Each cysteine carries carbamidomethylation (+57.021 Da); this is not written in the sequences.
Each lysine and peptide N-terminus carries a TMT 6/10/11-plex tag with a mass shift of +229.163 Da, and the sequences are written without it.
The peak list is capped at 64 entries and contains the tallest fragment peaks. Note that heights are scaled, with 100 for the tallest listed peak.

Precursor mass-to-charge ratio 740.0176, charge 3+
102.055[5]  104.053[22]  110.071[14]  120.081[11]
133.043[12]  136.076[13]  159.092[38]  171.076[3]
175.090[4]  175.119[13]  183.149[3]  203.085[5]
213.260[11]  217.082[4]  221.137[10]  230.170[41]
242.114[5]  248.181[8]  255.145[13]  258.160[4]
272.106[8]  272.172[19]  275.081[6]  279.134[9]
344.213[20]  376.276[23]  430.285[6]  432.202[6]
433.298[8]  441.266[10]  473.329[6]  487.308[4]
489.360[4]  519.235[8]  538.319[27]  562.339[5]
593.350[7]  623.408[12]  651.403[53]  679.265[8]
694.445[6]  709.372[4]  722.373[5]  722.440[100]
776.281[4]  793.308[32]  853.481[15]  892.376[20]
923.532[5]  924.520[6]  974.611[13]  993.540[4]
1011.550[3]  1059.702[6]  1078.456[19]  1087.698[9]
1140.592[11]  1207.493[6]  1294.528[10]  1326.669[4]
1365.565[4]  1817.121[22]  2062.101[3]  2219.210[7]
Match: GGPPLAMASEWVNCSCPR
ID confidence: 0.99
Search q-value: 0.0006; Protein match: Leucine--tRNA ligase, mitochondrial (LARS2, Q15031); Protein positions: 491-508; Protein's organism: Homo sapiens; Order taken from the database: G1-G2
Annotated peaks:
  175.12 y1
  272.17 y2
  432.20 y3
  519.24 y4
  679.27 y5
  793.31 y6
  892.38 y7
  1078.46 y8
  1207.49 y9
  1294.53 y10
  1365.57 y11
  344.21 b2
  441.27 b3
  538.32 b4
  651.40 b5
  722.44 b6
  853.48 b7
  924.52 b8
  1011.55 b9
  1140.59 b10
  1326.67 b11
  255.15 y2-NH3
  776.28 y6-NH3
  993.54 b9-H2O
  623.41 a5
  694.45 a6
  175.09 AM-CO internal
  203.09 AM internal
  217.08 SE internal
  275.08 NC internal
  102.06 imm E
  104.05 imm M
  133.04 imm C(cam)
  159.09 imm W
  230.17 intact tag

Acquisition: Taxon: Homo sapiens. The sample: material: esophageal biopsy; multiplexed: Barrett's esophagus, paired adjacent normal and non-Barrett's control biopsies. Proteolysis was carried out with trypsin. Run on Q Exactive HF-X. Where isotope peaks gave a fragment's charge, it was converted to its singly charged m/z.